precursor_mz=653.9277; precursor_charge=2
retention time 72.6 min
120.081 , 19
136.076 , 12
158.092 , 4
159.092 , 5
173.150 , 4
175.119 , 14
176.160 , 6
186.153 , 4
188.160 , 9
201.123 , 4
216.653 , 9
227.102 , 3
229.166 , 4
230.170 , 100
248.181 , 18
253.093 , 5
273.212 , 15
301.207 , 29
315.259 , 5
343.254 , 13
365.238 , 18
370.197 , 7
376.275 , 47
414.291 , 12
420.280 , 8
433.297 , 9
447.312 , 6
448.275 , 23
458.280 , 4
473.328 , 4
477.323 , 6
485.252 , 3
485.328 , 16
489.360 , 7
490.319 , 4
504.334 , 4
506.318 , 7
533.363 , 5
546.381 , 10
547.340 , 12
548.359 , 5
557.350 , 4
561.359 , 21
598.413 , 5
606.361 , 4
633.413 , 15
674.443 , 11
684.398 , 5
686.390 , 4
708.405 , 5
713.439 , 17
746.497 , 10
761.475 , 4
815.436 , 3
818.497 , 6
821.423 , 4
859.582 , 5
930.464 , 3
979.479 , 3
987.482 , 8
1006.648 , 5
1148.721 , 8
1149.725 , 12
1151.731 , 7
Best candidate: (tmt)-AFLLSGIK(tmt) [high]
Modifications: a TMT 6/10/11-plex tag on the N-terminus and a TMT 6/10/11-plex tag on K8
Chemical formula: C57[13C]8H109N11[15N]2O14
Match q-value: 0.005
Observed mass: 1305.841 Da
Peaks accounted for: 376.275 = y1 | 489.360 = y2 | 546.381 = y3 | 633.413 = y4 | 746.497 = y5 | 859.582 = y6 | 1006.648 = y7 | 301.207 = b1 | 448.275 = b2 | 561.359 = b3 | 674.443 = b4 | 761.475 = b5 | 818.497 = b6 | 365.238 = y5-NH3++ | 273.212 = a1 | 420.280 = a2 | 533.363 = a3 | 120.081 = F immonium | 230.170 = intact tag

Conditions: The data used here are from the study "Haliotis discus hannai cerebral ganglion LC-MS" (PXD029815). The sample originates from Haliotis discus hannai. Recorded for this sample: run type: fraction series; material: cerebral ganglion; time of day: 00:00 (group D) and 12:00 (group L) mixed in TMT set. Digestion of the proteins employed trypsin. MS2 spectra: HCD, acquired on LTQ FT.